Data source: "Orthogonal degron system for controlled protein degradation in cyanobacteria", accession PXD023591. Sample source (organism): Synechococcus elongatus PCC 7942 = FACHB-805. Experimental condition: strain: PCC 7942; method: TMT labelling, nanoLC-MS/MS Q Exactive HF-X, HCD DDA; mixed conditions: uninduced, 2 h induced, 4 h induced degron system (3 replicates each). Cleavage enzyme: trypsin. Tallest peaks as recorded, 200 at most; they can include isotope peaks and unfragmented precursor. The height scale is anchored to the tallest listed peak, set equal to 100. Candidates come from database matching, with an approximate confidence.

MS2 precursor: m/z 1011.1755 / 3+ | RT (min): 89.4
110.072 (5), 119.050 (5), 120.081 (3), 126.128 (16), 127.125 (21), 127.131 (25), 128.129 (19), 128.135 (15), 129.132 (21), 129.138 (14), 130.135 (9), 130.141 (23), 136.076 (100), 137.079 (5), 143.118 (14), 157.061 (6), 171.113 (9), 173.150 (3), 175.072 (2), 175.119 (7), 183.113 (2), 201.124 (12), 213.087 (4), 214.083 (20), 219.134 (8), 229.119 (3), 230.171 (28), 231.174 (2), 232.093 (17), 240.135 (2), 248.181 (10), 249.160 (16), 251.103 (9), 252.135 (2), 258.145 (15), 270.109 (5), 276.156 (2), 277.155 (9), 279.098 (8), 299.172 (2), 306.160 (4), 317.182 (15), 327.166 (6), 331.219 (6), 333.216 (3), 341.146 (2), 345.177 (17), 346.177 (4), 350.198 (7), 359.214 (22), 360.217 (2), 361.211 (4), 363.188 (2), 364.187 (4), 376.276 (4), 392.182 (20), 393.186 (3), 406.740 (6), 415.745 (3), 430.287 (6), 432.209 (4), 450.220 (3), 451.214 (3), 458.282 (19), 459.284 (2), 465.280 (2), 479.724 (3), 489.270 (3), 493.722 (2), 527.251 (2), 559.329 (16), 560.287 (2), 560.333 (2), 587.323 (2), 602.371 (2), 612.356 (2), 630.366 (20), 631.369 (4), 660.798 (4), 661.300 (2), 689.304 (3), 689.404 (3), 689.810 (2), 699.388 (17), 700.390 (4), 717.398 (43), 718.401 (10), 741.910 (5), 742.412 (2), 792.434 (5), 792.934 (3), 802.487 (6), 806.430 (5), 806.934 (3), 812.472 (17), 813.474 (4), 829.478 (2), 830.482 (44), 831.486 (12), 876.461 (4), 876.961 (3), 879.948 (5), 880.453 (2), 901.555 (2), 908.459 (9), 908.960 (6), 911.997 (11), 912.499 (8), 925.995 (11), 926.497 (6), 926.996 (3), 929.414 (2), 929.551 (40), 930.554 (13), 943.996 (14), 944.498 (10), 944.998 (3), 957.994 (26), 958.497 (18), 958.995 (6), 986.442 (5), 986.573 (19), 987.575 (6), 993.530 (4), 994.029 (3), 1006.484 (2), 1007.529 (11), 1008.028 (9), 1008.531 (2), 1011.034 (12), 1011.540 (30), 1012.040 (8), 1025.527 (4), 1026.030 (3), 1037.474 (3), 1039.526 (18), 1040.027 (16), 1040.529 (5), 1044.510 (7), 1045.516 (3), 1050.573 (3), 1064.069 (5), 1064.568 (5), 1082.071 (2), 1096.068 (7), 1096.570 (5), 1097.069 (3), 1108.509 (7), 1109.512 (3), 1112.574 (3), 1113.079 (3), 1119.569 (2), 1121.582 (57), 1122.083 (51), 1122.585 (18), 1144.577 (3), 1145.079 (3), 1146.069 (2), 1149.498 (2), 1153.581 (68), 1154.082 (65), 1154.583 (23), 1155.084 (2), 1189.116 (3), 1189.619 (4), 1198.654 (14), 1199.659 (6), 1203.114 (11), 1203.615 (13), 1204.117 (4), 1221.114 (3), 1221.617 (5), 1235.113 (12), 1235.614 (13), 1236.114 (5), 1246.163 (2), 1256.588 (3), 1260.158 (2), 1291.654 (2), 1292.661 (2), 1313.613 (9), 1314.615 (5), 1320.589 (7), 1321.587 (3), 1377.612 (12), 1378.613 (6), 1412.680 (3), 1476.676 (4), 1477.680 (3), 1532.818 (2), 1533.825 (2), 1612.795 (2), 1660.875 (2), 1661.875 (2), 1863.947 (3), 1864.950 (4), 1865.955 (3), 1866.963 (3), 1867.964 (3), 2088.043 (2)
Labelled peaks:
* 136.076 = immonium Y
* 1153.581 = b20^2
* 1154.082 = b20^2+i
* 830.482 = b6
* 717.398 = b5
* 929.551 = b7
* 230.171 = whole tag
* 957.994 = b17^2
* 127.131 = tag reporter
* 1154.583 = b20^2+2i
* 130.141 = tag reporter
* 359.214 = b1
* 129.132 = tag reporter
* 127.125 = tag reporter
* 630.366 = b4
* 214.083 = SSG-H2O internal
* 392.182 = YLD internal
* 458.282 = b2
* 986.573 = b8
* 128.129 = tag reporter
* 1039.526 = b18^2
* 958.497 = b17^2+i
* 699.388 = b5-H2O
* 345.177 = y4-H2O
* 232.093 = SSG internal
* 812.472 = b6-H2O
* 1040.027 = b18^2+i
* 559.329 = b3
* 249.160 = YL-CO internal
* 126.128 = tag reporter
* 128.135 = tag reporter
* 258.145 = y3-H2O
* 143.118 = GL-CO internal
* 129.138 = tag reporter
* 1198.654 = b10
* 930.554 = b7+i
* 1235.614 = b21^2+i
* 1235.113 = b21^2
* 201.124 = y2-H2O
* 831.486 = b6+i
* 718.401 = b5+i
* 171.113 = GL internal
* 251.103 = DY-CO internal
* 130.135 = tag reporter
* 908.459 = b16^2
* 277.155 = YL internal
* 219.134 = y2
* 279.098 = DY internal
* 1096.068 = b19^2
* 157.061 = SS-H2O internal
* 331.219 = a1
* 802.487 = a6
* 908.960 = b16^2+i
* 987.575 = b8+i
* 958.995 = b17^2+2i
* 430.287 = a2
* 1199.659 = b10+i
* 1040.529 = b18^2+2i
* 137.079 = immonium Y+i
* 1096.570 = b19^2+i
* 1236.114 = b21^2+2i
* 806.430 = b14^2
* 741.910 = b13^2
* 879.948 = b15^2
* 270.109 = GPD internal
* 346.177 = YIS-H2O internal
* 432.209 = y5-H2O
* 813.474 = b6-H2O+i
* 631.369 = b4+i
* 213.087 = PD internal
* 364.187 = YIS internal
* 700.390 = b5-H2O+i
* 1144.577 = b20-H2O^2
* 229.119 = LD internal
* 393.186 = YLD internal+i
* 450.220 = y5
* 1145.079 = b20-H2O^2+i
* 806.934 = b14^2+i
* 1097.069 = b19^2+2i
* 689.404 = a5
* 880.453 = b15^2+i
* 742.412 = b13^2+i
* 602.371 = a4
* 612.356 = b4-H2O
* 360.217 = b1+i
* 363.188 = y4
* 459.284 = b2+i
* 901.555 = a7
* 175.072 = SS internal
* 231.174 = whole tag+i
* 560.333 = b3+i
* 1155.084 = b20^2+3i
* 341.146 = GPDA internal
* 276.156 = y3
* 1291.654 = b22^2
Best match: [TMT6plex]-EVTASLVGPDAGREM[Oxidation]GVYLDYISSGLS - very strong, 99%
Elemental formula: C129[13C]4H212N31[15N]O46S
Mass error: -0.4 ppm
Share of listed intensity explained: 67%
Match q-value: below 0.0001
Protein: Allophycocyanin beta chain (apcB, P06113)
Location: 135-161
Order not fixed by the main ion series: P9-D10, A11-R13, L26-S27
Likely co-fragmented peptide: [TMT6plex]-MQGSTGTNLLQLLEMR (2+), giving y1 175.119, y2 306.160, b2 489.270, b8 1006.484, b9 1119.569, y14 1532.818, y15 1660.875